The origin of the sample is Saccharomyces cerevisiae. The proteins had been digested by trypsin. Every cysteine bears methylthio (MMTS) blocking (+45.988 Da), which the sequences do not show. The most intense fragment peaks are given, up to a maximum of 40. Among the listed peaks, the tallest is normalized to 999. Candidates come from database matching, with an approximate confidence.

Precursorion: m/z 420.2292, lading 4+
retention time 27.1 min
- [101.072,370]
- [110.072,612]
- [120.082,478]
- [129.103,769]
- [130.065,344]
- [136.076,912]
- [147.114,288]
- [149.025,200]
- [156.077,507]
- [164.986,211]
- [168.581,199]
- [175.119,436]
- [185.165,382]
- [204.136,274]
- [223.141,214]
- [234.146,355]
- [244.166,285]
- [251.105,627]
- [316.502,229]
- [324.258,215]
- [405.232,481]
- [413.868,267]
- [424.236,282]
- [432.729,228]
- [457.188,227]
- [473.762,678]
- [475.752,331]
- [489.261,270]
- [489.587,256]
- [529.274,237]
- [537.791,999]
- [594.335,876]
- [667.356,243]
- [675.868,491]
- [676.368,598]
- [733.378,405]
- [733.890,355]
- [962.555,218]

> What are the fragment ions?
101.072 imm(Q) | 110.072 imm(H) | 120.082 imm(F) | 136.076 imm(Y) | 175.119 y1 | 185.165 a2 | 405.232 y6^2 | 473.762 y7^2 | 489.261 y11^3 | 529.274 y8-NH3^2 | 537.791 y8^2 | 594.335 y9^2 | 667.356 y10-NH3^2 | 675.868 y10^2 | 676.368 y10^2 isotope | 733.378 y11^2

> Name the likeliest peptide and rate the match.
  IVDYIQHHFRPPR (confidence 0.99)

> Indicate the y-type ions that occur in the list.
y1, y6, y7, y8, y9, y10 and y11.

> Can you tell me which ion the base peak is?
Identity of m/z 537.791: y8^2 - the last 8 residues (QHHFRPPR), charge 2+.

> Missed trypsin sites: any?
No site was missed.